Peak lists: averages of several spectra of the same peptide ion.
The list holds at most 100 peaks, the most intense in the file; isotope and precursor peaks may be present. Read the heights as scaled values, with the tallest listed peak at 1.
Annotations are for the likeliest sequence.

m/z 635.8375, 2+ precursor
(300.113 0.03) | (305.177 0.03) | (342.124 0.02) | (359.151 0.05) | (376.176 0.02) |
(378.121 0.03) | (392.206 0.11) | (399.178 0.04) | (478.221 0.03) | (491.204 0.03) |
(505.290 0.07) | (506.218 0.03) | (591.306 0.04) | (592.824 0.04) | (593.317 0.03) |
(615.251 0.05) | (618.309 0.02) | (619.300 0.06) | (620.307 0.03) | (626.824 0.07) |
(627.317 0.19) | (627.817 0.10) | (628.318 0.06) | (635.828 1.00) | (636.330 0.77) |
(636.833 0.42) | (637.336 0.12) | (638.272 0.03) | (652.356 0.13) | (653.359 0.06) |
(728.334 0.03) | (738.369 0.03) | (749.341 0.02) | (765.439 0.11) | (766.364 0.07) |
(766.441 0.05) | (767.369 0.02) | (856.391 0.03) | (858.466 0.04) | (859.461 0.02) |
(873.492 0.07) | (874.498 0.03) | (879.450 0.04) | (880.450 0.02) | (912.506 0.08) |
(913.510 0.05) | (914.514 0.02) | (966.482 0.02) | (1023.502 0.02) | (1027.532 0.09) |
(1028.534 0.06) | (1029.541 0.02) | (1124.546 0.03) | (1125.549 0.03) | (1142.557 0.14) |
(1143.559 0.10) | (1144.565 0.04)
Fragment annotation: 305.177 (y_3 +GTK); 392.206 (y_4 +S); 505.290 (y_5 +I); 652.356 (y_6 +F); 765.439 (y_7 +L); 912.506 (y_8 +F); 1027.532 (y_9 +D); 1142.557 (y_10 +D); 359.151 (b_3 +KDD); 506.218 (b_4 +F); 619.300 (b_5 +L); 766.364 (b_6 +F); 879.450 (b_7 +I); 966.482 (b_8 +S); 1023.502 (b_9 +G); 1124.546 (b_10 +T); 342.124 (b_3-NH3); 749.341 (b_6-NH3); 478.221 (a_4); 591.306 (a_5); 738.369 (a_6); 626.824 (precursor-H2O 2+); 627.317 (precursor-NH3 2+); 635.828 (precursor 2+); 376.176 (internal-DFL); 378.121 (internal-DDF); 491.204 (internal-DDFL); 620.307 (b_5 isotope); 627.817 (precursor-NH3 2+ isotope); 628.318 (precursor-NH3 2+ 2nd isotope); 636.330 (precursor 2+ isotope); 636.833 (precursor 2+ 2nd isotope); 637.336 (precursor 2+ 3rd isotope); 653.359 (y_6 isotope); 766.441 (y_7 isotope); 767.369 (b_6 isotope); 880.450 (b_7 isotope); 913.510 (y_8 isotope); 914.514 (y_8 2nd isotope); 1028.534 (y_9 isotope); 1029.541 (y_9 2nd isotope); 1125.549 (b_10 isotope); 1143.559 (y_10 isotope); 1144.565 (y_10 2nd isotope)
Match: KDDFLFISGTK (0.99)
Intensity explained: 91%
Cleavages seen: 10 of 10
Residues the ladder does not order: none

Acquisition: Derived from Zea mays. Method used for fragmentation: CID.